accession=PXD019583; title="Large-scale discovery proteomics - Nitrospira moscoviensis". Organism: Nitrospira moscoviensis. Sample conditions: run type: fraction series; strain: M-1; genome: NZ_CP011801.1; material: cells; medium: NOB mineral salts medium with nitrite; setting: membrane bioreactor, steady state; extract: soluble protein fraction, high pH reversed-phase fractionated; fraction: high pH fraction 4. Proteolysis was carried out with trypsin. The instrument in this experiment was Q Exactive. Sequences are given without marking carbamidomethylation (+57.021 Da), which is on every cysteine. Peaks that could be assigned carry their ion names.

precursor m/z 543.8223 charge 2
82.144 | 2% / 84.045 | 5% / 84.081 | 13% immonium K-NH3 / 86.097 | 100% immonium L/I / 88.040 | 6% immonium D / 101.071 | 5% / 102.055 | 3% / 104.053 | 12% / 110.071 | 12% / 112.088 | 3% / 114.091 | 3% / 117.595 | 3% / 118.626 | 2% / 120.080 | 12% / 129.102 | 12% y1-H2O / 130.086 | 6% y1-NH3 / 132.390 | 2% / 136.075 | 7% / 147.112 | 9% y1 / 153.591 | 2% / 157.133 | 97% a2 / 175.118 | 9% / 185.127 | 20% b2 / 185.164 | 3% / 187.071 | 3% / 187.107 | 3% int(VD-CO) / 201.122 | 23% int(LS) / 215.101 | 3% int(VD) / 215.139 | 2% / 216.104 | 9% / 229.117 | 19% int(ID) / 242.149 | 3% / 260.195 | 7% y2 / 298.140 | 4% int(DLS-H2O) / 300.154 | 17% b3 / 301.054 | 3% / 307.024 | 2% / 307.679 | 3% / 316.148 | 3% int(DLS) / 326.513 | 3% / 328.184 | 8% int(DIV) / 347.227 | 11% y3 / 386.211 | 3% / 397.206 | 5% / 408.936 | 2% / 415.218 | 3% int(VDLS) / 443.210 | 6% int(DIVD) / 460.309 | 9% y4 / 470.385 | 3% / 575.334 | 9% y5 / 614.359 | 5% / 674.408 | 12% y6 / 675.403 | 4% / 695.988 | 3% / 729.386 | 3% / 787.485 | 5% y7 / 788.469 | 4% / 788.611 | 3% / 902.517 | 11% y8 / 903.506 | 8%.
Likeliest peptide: AIDIVDLSLK 0.99
Mods: none
Theoretical neutral mass: 1085.6332 Da
Bond coverage: 8 of 9
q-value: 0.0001
Protein match: 4-hydroxy-3-methylbut-2-enyl diphosphate reductase (ispH, A0A0K2G964)
Position in protein: 18-27
Organism: Nitrospira moscoviensis
Stretches of unproven order: A1-I2